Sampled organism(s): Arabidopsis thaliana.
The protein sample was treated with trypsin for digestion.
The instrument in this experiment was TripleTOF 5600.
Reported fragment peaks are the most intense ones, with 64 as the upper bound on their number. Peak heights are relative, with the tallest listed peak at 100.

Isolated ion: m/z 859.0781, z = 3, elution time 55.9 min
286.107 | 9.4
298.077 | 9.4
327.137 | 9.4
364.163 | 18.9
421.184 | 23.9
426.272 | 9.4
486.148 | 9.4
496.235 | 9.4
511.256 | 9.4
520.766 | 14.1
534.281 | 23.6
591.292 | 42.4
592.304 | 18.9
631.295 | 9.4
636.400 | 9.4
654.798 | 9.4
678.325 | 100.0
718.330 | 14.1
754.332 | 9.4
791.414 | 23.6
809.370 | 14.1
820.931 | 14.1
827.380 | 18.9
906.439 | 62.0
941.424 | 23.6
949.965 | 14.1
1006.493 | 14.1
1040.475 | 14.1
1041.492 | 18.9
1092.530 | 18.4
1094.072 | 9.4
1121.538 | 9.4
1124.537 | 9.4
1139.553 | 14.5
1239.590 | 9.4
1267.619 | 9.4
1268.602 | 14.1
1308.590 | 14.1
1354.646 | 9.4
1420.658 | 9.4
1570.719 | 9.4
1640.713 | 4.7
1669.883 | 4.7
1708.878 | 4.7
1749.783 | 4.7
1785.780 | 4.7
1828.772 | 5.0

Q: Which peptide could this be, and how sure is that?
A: DGTDDPLLNVVQSESVDLSGLGC[Carbamidomethyl]GK [near certain, 99%]

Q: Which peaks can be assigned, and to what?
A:
ion	m/z
y7	678.325
y9	906.439
y6	591.292
y4	421.184
y8	791.414
y5	534.281
b9	941.424
y3	364.163
b8	827.380
y11	1092.530
b11	1139.553
b8-18	809.370
b10	1040.475
y13	1308.590
LNVV internal	426.272
b5-18	486.148
y13^2+	654.798
y21^2+	1094.072
b11-18	1121.538
b12	1267.619
b13	1354.646
b15	1570.719

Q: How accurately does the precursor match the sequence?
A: The mass error is +0.2 ppm, as the calculated m/z is 859.0779.